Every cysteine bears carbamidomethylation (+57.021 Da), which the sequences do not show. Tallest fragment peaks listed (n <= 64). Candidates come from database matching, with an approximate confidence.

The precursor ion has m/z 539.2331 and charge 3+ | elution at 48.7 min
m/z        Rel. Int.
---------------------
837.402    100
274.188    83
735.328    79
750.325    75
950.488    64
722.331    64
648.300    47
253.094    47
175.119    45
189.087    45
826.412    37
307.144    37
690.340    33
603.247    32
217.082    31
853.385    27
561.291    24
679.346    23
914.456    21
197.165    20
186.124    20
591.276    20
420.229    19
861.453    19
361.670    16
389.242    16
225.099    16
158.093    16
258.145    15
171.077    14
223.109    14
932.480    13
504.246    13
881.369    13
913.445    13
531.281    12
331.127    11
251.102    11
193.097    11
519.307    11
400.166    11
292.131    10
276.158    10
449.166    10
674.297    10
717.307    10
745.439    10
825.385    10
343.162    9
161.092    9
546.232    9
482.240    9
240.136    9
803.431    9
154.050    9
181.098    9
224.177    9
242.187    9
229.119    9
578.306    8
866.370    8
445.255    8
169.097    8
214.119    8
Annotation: 175.119 is y1 +R; 274.188 is y2 +V; 504.246 is y4 +DD; 591.276 is y5 +S; 648.300 is y6 +G; 735.328 is y7 +S; 866.370 is y8 +M; 546.232 is b4; 750.325 is b6 +GF; 881.369 is b7 +M; 158.093 is y1-NH3; 400.166 is b3-NH3; 722.331 is a6
Rank 1: MREEGFMSGSDDVR - 0.99
Modifications: none
Molecular formula: C64H102N20O25S2
Calculated mass: 1614.6766 Da
Precursor error: +0.5 ppm
Bonds covered: 8 of 13
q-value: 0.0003
Likely also present: KLFEGDLEK [z=2] - 242.187 is b2; 276.158 is y2; 389.242 is y3; 561.291 is y5; 803.431 is b7; 837.402 is y7; 932.480 is b8; 950.488 is y8

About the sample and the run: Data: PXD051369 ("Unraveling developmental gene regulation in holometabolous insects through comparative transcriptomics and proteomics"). This sample is of Bombyx mori origin. Protease for the digest: trypsin. MS/MS on Orbitrap Exploris 480, fragmentation by HCD.